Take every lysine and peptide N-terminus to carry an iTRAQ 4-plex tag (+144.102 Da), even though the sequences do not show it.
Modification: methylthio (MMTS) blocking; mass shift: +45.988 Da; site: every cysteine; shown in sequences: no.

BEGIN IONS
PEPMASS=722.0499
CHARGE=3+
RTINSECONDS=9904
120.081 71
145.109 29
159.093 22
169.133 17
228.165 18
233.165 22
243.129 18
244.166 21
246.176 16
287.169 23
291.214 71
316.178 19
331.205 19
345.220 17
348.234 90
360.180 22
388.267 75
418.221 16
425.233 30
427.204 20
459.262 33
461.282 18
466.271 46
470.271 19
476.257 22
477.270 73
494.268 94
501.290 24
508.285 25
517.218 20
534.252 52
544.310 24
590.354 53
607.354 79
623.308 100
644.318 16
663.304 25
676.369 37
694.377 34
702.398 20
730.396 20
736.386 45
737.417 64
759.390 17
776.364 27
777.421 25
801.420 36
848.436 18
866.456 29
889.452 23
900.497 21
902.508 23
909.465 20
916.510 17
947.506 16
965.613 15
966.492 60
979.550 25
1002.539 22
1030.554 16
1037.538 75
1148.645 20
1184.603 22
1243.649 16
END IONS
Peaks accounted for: 534.252 -> y(4) | 663.304 -> y(5) +E | 776.364 -> y(6) +L | 889.452 -> y(7) +L | 1002.539 -> y(8) +L | 345.220 -> b(2) +TV | 508.285 -> b(3) +Y | 623.308 -> b(4) +D | 736.386 -> b(5) +L | 517.218 -> y(4)-NH3 | 145.109 -> intact tag
Leading candidate: TVYDLPSGGQLLLEPLCR [0.98]
Formula: C93[13C]3H158N23[15N]O28S2; Calculated monoisotopic mass: 2163.1190 Da; Mass error: +4.1 ppm; Bond coverage: 9 of 17; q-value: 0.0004; Protein match: Glutamate--cysteine ligase (gshA, Q56277); Residues: 144-161; Organism: Acidithiobacillus ferrooxidans; Observed mass: 2163.128 Da
Further peaks fit a co-eluting peptide: VSYISTGGGAFLEFLEGK, charge 3, m/z 721.72; its peaks: 291.214 -> y(1) | 331.205 -> b(2) | 348.234 -> y(2) | 477.270 -> y(3) | 494.268 -> b(3) | 590.354 -> y(4) | 607.354 -> b(4) | 694.377 -> b(5) | 737.417 -> y(5) | 909.465 -> b(8) | 966.492 -> b(9) | 979.550 -> y(7)

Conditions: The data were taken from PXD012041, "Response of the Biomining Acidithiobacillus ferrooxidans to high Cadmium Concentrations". The sample under study is from Acidithiobacillus ferrooxidans ATCC 53993. The study asks how the biomining acidophile Acidithiobacillus ferrooxidans ATCC 53993 copes with high cadmium concentrations. Cells grown without cadmium, cells adapted to 100 mM CdSO4 and cells given a 60 min shock in 75 mM CdSO4 were compared by iTRAQ 4-plex quantitative proteomics. The three labelled samples were pooled into one mix, which was injected three times as technical replicates. Conditions of this sample: strain: ATCC 53993; material: cells; itraq mix: control (114), adapted to 100 mM CdSO4 (115), 60 min shock in 75 mM CdSO4 (116). Cleavage enzyme: trypsin. Measured on TripleTOF 5600.